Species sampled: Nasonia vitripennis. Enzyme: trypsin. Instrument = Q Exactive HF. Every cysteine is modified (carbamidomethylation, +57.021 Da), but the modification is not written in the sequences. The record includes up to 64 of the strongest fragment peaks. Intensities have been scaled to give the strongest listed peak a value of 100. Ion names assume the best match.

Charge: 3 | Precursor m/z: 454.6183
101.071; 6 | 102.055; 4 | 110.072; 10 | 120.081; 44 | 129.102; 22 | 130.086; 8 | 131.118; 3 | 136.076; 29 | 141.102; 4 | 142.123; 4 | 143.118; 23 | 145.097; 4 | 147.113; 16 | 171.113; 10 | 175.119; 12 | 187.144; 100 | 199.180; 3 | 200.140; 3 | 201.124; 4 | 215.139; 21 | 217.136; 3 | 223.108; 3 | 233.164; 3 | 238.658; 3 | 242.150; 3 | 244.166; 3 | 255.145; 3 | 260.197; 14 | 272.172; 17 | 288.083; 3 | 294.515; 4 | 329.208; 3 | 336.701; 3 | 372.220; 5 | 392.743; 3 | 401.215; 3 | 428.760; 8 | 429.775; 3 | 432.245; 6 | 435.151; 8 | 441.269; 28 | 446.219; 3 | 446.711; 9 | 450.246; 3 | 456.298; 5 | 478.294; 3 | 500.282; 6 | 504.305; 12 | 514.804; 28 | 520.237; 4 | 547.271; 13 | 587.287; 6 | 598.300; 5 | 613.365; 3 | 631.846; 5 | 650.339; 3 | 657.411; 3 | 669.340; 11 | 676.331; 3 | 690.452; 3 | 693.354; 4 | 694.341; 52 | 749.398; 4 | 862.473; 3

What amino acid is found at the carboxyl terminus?
K, that is, lysine.

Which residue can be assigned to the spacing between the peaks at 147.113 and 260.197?
Gap: 113.084 | Match: leucine or isoleucine (L/I) | Residue mass: 113.084

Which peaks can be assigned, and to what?
* 147.113 = y1
* 260.197 = y2
* 690.452 = y6
* 429.775 = y8(2+)
* 504.305 = b4
* 336.701 = b6(2+)
* 372.220 = b7(2+)
* 428.760 = b8(2+)
* 478.294 = b9(2+)
* 129.102 = y1-H2O
* 130.086 = y1-NH3
* 175.119 = b3-H2O(2+)
* 110.072 = imm(H)
* 120.081 = imm(F)

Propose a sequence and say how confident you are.
IRPHPAALVFLK
Certainty: 0.99